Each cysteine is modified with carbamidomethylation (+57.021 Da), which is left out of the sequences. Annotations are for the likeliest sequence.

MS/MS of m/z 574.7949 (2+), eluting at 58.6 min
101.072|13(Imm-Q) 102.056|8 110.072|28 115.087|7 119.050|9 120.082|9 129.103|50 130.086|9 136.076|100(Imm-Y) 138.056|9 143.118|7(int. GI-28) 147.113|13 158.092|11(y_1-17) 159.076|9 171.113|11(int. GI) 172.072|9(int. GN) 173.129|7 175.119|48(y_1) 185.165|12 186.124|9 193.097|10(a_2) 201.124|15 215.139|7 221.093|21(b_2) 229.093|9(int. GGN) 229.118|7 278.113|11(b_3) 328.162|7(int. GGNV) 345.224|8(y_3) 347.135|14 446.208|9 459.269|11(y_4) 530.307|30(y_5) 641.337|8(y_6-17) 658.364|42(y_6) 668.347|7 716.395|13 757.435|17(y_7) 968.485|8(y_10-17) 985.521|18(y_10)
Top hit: YGGNVQANGIR, probability 0.99
Molecular formula: C48H77N17O16 | Calculated monoisotopic mass: 1147.5734 Da | Bond coverage: 9 of 10 | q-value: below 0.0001 | Observed mass: 1147.575 Da | Residues the ladder does not order: G9-I10

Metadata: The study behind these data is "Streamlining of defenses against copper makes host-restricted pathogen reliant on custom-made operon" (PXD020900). Taxon: Bordetella bronchiseptica. Recorded for this sample: material: cells; medium: Stainer-Scholte medium. Digest: trypsin. Measured on Q Exactive.